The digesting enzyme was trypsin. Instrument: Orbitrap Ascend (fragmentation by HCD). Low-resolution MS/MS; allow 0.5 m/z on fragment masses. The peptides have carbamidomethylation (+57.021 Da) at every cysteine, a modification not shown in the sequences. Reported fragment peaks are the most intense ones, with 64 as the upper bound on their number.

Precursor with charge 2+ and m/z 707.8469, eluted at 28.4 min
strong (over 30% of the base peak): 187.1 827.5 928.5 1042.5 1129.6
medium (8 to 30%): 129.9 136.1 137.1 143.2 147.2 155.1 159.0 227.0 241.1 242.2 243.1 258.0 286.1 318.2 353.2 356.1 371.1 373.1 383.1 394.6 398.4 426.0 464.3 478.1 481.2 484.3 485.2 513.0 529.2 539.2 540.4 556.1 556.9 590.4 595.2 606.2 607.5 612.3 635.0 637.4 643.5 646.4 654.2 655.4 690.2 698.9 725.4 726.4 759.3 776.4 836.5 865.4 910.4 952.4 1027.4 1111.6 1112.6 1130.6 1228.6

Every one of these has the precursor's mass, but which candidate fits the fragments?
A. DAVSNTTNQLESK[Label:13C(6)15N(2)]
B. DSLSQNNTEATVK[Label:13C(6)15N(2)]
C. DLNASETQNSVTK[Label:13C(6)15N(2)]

Answer: A
How many b and y ions match? 15 for A, 3 for B and 2 for C.

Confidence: 0.99
Ion assignments: y1-H2O+ (137.1), y1+ (155.1), a2+ (159.0), b2+ (187.1), y2+ (242.2), b3+ (286.1), y3+ (371.1), b4+ (373.1), y4+ (484.3), y5+ (612.3), precursor-H2O++ (698.9), y6+ (726.4), y7+ (827.5), y8+ (928.5), b10-NH3+ (1027.4), y9+ (1042.5), y10-H2O+ (1111.6), y10-NH3+ (1112.6), y10+ (1129.6), y10+ M+1 (1130.6), y11+ (1228.6)